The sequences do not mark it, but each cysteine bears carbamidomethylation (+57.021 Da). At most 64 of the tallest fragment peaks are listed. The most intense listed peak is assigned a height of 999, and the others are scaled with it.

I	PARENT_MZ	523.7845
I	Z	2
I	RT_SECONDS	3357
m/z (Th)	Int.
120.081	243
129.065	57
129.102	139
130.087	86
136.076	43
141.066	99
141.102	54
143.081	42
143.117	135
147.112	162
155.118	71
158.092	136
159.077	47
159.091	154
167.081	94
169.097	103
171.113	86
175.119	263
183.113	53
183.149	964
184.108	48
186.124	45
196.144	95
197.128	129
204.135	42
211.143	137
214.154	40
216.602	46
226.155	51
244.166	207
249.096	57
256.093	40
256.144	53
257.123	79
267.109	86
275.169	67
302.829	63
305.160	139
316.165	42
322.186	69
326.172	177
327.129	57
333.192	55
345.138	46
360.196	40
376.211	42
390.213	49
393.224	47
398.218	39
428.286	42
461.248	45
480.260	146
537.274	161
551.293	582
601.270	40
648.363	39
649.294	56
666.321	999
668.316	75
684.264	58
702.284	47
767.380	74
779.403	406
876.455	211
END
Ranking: {"VAPIDASAFR": "99%"}
Molecular formula: C47H75N13O14 | Calculated monoisotopic mass: 1045.5556 Da | Precursor error: -1.1 ppm | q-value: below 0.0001 | Protein: Outer-membrane lipoprotein carrier protein (lolA, B4EV91) | Position in protein: 179-188 | Taxon: Proteus mirabilis | Neutral mass: 1045.554 Da
Fragment ions: imm(F) 120.081, int AS-18 141.066, int AP-28 141.102, a2 143.117, y1-17 158.092, int AS 159.077, int AP 169.097, b2 171.113, y1 175.119, int PI-28 183.149, int PI 211.143, y2-17 305.160, y2 322.186, int PID 326.172, int DASA 345.138, y3 393.224, y4 480.260, y5 551.293, y6-17 649.294, y6 666.321, y7 779.403, y8 876.455

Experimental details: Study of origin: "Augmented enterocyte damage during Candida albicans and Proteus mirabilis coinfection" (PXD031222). The study's record names Candida albicans and Proteus mirabilis HI4320. Recorded for this sample: strain: HI4320; medium: KBM cell culture medium; treatment: none (unconditioned medium); time: 5 h. The protein sample was treated with trypsin for digestion. The experiment used Q Exactive HF as its mass spectrometer.